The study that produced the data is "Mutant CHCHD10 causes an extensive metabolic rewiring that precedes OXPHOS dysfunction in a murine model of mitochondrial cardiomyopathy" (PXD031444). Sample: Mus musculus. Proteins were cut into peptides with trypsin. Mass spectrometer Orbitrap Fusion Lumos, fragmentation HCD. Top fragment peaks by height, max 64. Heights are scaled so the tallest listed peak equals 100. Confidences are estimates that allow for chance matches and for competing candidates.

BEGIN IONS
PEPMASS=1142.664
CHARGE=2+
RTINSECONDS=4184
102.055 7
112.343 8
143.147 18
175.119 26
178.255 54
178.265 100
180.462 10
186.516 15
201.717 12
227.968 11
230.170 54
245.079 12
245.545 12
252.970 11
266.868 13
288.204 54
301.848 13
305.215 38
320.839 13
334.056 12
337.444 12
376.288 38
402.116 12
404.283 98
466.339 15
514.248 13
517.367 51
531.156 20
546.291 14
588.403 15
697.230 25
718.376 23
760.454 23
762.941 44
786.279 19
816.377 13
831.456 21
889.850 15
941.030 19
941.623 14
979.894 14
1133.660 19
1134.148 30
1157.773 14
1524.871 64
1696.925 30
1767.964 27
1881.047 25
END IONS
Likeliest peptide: [+304.2071]-VLAGDK[+304.2071]NFITAEELR
Probability: 99%
PTMs: a TMTpro tag on the N-terminus and a TMTpro tag on K6; Share of listed intensity explained: 55%; Bond coverage: 9 of 14; Observed mass: 2283.313 Da; Residues the ladder does not order: G4-D5, K6-F8, T10-A11
Peak assignments: 102.055: E immonium, 175.119: y1, 288.204: y2, 305.215: cleaved tag, 376.288: a1, 404.283: b1, 517.367: b2, 546.291: y4, 588.403: b3, 718.376: y6, 760.454: b5, 762.941: y10^2, 831.456: y7, 941.030: y14^2, 1133.660: prec-H2O^2, 1134.148: prec-NH3^2, 1524.871: y10, 1696.925: y12, 1767.964: y13, 1881.047: y14